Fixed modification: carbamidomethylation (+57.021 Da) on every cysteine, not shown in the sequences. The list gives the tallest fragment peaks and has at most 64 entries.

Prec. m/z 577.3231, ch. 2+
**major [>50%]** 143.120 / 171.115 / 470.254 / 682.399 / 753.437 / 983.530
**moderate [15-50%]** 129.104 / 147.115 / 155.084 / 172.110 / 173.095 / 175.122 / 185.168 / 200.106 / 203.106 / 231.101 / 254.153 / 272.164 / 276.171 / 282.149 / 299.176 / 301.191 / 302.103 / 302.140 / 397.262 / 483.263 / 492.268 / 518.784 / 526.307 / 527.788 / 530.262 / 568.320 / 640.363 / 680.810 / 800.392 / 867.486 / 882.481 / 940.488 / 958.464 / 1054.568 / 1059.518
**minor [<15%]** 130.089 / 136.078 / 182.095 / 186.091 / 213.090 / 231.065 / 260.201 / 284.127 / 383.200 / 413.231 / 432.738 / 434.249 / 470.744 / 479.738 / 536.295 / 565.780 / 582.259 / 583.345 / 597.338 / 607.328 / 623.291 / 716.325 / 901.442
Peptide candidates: {"VATEAGVEHIK": "99%"}
Formula: C50H84N14O17 | Calculated monoisotopic mass: 1152.6139 Da | Intensity explained: 56% | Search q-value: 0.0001 | Protein: UDP-N-acetylmuramoylalanine--D-glutamate ligase (murD, A0A1D2LHU6) | Position in protein: 388-398 | Measured neutral mass: 1152.632 Da
Fragment ions:
y7 753.437
b2 171.115
y6 682.399
a2 143.120
y9 983.530
int TE 231.101
y8 882.481
y9^2 492.268
int TE-CO 203.106
b3-H2O 254.153
int AT-H2O 155.084
y1 147.115
precursor-H2O^2 568.320
y4 526.307
b3 272.164
y3 397.262
y1-H2O 129.104
y10 1054.568
y9-H2O^2 483.263
y10-H2O^2 518.784
y10^2 527.788
int AT 173.095
int ATE 302.140
int ATE-H2O 284.127
y8-H2O^2 432.738
b4-H2O 383.200
int TE-H2O 213.090
y2 260.201
y1-NH3 130.089
Likely interfering peptide: QAVANDATGTCGIGHTR, charge 3, m/z 576.95; its peaks: y1 175.122, b2 200.106, y2 276.171, b3 299.176, y3 413.231, y4 470.254, y6 640.363, y7 800.392, y8 901.442, y9 958.464, y10 1059.518

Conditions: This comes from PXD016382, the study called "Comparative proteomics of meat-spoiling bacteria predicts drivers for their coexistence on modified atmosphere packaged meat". Experimental condition: material: bacterial cells; medium: meat simulation medium; time: exponential growth phase. Proteins were subjected to digestion with trypsin. MS instrument: Q Exactive HF-X | fragmentation: HCD.